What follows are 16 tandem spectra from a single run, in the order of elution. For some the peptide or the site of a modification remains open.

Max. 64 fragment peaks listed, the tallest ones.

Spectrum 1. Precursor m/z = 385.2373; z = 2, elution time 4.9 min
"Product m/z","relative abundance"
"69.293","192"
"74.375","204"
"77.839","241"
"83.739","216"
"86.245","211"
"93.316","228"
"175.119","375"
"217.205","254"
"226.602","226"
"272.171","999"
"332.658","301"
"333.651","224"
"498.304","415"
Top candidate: KGQAIPR
Confidence: 0.80
Close rivals: anything else, probability 0.20
Fragment assignments:
y1 175.119
y2 272.171
b5 498.304

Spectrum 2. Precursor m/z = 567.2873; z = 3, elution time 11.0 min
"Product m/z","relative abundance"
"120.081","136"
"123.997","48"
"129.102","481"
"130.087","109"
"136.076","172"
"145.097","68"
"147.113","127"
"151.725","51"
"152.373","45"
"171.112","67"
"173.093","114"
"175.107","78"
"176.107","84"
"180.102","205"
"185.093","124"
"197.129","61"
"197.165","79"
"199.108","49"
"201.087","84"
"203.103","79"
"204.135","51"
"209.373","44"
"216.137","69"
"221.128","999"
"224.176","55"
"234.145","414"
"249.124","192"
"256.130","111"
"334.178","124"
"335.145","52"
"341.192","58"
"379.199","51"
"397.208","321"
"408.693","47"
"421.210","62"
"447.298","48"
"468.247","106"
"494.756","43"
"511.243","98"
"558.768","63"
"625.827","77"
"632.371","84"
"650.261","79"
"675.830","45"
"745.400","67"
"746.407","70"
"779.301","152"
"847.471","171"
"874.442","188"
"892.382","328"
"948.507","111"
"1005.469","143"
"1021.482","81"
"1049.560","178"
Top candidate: TFTTAETTTNANTAKK
Confidence: 0.99
Matched intensity: 39%
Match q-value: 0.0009
Order taken from the database: T1-F2, T3-E6, A11-N12, T13-K15
Fragment assignments:
y1 147.113
y4 447.298
y6 632.371
y7 746.407
y8 847.471
y9 948.507
y10 1049.560
b2 249.124
y1-H2O 129.102
y1-NH3 130.087
a2 221.128
int. FTTA 421.210
Imm-F 120.081
Likely interfering peptide: KLLEGEEC[+57.0215]R [z=2] - y5 650.261, y6 779.301, y7 892.382, y8 1005.469

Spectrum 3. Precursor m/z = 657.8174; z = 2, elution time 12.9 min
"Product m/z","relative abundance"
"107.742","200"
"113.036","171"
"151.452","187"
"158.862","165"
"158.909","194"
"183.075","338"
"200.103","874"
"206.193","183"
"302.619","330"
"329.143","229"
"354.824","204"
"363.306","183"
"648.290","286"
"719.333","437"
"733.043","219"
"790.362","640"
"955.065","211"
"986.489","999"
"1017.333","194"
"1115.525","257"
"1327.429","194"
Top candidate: AQEPVAASAGEER
Confidence: 0.90
Matched intensity: 61%
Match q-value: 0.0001
Order taken from the database: A1-Q2, P4-V5, S8-R13
Fragment assignments:
y6 648.290
y7 719.333
y8 790.362
y10 986.489
y11 1115.525
b2 200.103
b3 329.143
b2-NH3 183.075

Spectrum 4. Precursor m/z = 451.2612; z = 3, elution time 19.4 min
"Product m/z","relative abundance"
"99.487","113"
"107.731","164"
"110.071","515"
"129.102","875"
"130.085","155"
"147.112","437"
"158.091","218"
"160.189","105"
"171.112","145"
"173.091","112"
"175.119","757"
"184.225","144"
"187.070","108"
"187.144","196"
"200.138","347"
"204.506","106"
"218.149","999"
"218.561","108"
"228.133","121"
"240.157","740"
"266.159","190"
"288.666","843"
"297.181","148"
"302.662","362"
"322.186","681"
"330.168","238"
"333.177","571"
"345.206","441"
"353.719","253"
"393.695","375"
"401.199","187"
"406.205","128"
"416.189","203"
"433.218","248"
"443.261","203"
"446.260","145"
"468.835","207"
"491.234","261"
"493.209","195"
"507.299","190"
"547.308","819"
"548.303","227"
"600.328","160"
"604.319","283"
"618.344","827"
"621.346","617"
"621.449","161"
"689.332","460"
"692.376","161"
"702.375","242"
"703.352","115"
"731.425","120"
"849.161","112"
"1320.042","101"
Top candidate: HKGAINIATIDAK
Confidence: 0.99
Matched intensity: 47%
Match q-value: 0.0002
Order taken from the database: H1-K2, G3-I5
Fragment assignments:
y1 147.112
y2 218.149
y3 333.177
y4 446.260
y5 547.308
y6 618.344
y7 731.425
b2 266.159
b5 507.299
b6 621.346
y1-H2O 129.102
y1-NH3 130.085
y2-H2O 200.138
y6-H2O 600.328
b6-NH3 604.319
b6-NH3^2+ 302.662
int. TID 330.168
int. ATID 401.199
Imm-H 110.071

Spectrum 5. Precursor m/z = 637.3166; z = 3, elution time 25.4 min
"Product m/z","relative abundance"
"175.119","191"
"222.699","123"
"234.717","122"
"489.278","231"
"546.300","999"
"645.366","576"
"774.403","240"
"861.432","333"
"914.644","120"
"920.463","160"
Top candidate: ALHPGSAAGSAESEVGSVQR
Confidence: 0.90
Matched intensity: 88%
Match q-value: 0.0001
Order taken from the database: A1-A11, S17-Q19
Fragment assignments:
y1 175.119
y4 489.278
y5 546.300
y6 645.366
y7 774.403
y8 861.432
b11 920.463

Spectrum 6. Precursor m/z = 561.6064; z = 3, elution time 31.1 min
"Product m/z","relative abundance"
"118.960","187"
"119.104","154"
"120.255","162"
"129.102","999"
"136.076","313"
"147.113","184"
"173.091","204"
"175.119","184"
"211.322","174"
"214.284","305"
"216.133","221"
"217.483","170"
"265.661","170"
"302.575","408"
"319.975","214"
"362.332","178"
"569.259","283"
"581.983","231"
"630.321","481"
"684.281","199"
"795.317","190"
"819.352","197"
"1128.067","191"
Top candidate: KSEERDEFESWIK
Confidence: 0.90
Matched intensity: 35%
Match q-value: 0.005
Order taken from the database: K1-S2, E4-R5, D6-I12
Fragment assignments:
y1 147.113
b2 216.133
b3^2+ 173.091
b5 630.321
y1-H2O 129.102

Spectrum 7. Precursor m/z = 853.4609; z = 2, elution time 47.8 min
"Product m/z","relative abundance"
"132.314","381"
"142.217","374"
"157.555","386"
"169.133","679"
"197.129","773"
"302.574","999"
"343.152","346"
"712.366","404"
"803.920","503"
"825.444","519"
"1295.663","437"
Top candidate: VPLTDNQIIEEHLGK
Confidence: 0.90
Matched intensity: 57%
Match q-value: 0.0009
Order taken from the database: L3-T4, D5-I8, E10-K15
Fragment assignments:
y6 712.366
y7 825.444
y11 1295.663
y14^2+ 803.920
b2 197.129
a2 169.133

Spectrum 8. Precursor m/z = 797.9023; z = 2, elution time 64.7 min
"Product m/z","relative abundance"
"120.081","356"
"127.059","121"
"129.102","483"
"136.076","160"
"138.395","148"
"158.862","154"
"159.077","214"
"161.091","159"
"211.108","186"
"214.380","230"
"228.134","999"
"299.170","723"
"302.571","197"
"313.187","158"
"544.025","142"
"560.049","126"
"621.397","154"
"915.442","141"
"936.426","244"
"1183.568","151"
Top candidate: VQAISDYEKELASAA
Confidence: 0.90
Matched intensity: 52%
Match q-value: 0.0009
Order taken from the database: V1-Q2, S5-S13
Fragment assignments:
y2 161.091
y11 1183.568
b2 228.134
b3 299.170
b2-NH3 211.108
int. AS 159.077
int. QAI 313.187
Imm-Y 136.076

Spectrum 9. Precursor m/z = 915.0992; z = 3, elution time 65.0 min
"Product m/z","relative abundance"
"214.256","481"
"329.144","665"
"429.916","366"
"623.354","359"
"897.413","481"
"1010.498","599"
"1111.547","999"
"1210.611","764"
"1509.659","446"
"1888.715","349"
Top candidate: VDNLEEM[+15.9949]LAQC[+57.0215]DVVTINC[+57.0215]PLHEK
Confidence: 0.90
Matched intensity: 70%
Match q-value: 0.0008
Order taken from the database: V1-N3, L4-V13, N17-C18, P19-K23
Fragment assignments:
y5 623.354
y7 897.413
y8 1010.498
y9 1111.547
y10 1210.611
b3 329.144

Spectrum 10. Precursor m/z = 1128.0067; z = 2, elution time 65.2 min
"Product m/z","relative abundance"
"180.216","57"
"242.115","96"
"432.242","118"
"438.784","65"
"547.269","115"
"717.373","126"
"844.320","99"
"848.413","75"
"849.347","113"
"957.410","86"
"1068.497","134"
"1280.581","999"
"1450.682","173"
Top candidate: TGTATDEEGIPDGYMGLDVGEK
Confidence: 0.90
Matched intensity: 90%
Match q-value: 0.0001
Order taken from the database: T1-E8, G9-I10, P11-D12, G13-Y14, G16-L17, V19-K22
Fragment assignments:
y4 432.242
y5 547.269
y7 717.373
y8 848.413
y10 1068.497
y12 1280.581
y14 1450.682
b3-H2O 242.115
b9-H2O 844.320
b10-H2O 957.410

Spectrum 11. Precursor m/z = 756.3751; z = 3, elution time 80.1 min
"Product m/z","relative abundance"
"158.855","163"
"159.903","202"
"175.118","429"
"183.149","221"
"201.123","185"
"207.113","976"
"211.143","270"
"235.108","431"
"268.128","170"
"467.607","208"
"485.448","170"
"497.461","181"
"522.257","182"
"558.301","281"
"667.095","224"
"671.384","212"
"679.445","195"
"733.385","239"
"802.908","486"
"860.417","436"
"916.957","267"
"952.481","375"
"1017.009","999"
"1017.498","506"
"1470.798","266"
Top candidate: SFEALDSWRDEFLIQASPR
Confidence: 0.90
Matched intensity: 59%
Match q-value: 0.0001
Order taken from the database: S1-F2, S7-L13, Q15-P18
Fragment assignments:
y1 175.118
y5 558.301
y6 671.384
y13^2+ 802.908
y14^2+ 860.417
y15^2+ 916.957
y16^2+ 952.481
y17^2+ 1017.009
b2 235.108
a2 207.113

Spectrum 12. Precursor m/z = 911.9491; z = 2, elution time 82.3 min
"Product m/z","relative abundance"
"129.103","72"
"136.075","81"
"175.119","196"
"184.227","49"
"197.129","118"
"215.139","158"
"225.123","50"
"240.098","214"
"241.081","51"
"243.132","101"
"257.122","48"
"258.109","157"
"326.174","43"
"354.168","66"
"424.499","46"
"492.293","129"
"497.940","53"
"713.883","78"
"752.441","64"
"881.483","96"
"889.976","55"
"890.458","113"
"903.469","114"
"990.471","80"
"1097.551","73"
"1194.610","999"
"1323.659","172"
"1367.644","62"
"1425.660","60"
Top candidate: EIEQEPSEEFLGLFR
Confidence: 0.99
Matched intensity: 69%
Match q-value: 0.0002
Order taken from the database: E1-I2, E3-Q4, S7-E8, F10-L11, G12-F14
Fragment assignments:
y1 175.119
y4 492.293
y6 752.441
y7 881.483
y9 1097.551
y10 1194.610
y11 1323.659
b2 243.132
b2-H2O 225.123
b3-H2O 354.168
a2 215.139
int. EQ-H2O 240.098
int. EQ 258.109

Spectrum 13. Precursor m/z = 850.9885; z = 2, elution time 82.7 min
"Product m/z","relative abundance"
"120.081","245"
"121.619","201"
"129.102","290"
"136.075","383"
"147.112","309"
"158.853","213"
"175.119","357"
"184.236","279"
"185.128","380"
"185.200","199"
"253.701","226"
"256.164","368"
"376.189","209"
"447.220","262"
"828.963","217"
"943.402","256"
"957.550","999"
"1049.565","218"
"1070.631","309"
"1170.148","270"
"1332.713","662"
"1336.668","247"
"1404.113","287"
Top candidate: ALAIDFLGSIQVAQVR
Confidence: 0.90
Matched intensity: 51%
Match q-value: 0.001
Order taken from the database: A1-L2, D5-F6, G8-V15
Fragment assignments:
y1 175.119
y9 957.550
y10 1070.631
y12 1332.713
b2 185.128
b3 256.164
int. IDF 376.189
int. AIDF 447.220
Imm-F 120.081

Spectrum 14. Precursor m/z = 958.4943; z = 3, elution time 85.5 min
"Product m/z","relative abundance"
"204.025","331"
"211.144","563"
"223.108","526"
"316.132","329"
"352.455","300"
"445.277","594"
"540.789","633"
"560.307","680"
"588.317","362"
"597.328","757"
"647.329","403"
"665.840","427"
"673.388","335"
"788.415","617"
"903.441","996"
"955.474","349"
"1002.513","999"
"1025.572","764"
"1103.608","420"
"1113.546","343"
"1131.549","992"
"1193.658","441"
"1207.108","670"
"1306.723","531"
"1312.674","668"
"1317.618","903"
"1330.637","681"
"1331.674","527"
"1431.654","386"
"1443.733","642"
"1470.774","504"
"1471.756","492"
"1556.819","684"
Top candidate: YSPIVQELRDELLWEVDDLDQAVK
Confidence: 0.90
Matched intensity: 60%
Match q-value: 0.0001
Order taken from the database: Y1-I4, Q6-E11, L19-D20, Q21-K24
Fragment assignments:
y4 445.277
y6 673.388
y7 788.415
y8 903.441
y9 1002.513
y10 1131.549
y11 1317.618
y20^2+ 1207.108
b5 560.307
b11 1330.637
b11^2+ 665.840
b12 1443.733
b13 1556.819
y10-H2O 1113.546
b11-H2O 1312.674
a2 223.108
int. PI 211.144

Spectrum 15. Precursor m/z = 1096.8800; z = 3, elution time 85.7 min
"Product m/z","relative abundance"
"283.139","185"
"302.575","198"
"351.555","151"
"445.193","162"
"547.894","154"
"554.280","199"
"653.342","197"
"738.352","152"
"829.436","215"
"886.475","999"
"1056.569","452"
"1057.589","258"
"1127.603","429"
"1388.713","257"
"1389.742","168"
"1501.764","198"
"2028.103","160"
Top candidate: EVDPLVYNMSLEDPGQINFAGIGGLNEQIR
Confidence: 0.60
Close rivals: anything else, probability 0.40
Fragment assignments:
y7 829.436
y8 886.475
y10 1056.569
y11 1127.603
y13 1388.713
b5 554.280
b6 653.342
int. PGQ 283.139

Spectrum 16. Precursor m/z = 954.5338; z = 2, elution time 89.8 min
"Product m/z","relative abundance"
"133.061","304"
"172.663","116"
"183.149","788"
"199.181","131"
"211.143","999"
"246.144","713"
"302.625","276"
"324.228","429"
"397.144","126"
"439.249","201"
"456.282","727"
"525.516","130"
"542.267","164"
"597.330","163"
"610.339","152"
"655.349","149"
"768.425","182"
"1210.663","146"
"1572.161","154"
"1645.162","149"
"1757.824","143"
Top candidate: LIGWANIVAGNTLEPILN
Confidence: 0.90
Matched intensity: 75%
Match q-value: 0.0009
Order taken from the database: L1-N6, V8-T12, L13-E14, P15-I16
Fragment assignments:
y1 133.061
y2 246.144
y4 456.282
b6 655.349
b7 768.425
b12 1210.663
y4-NH3 439.249
a2 199.181
int. PI-CO 183.149
int. PI 211.143
int. PIL 324.228

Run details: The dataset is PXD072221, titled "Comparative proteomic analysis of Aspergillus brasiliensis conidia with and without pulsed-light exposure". The analysed material came from Aspergillus brasiliensis CBS 101740. Sample conditions: strain: CBS 101740; material: conidia; treatment: pulsed light; dose: 1.24 J/cm2. The proteins underwent trypsin digestion. Spectra were acquired on Q Exactive HF.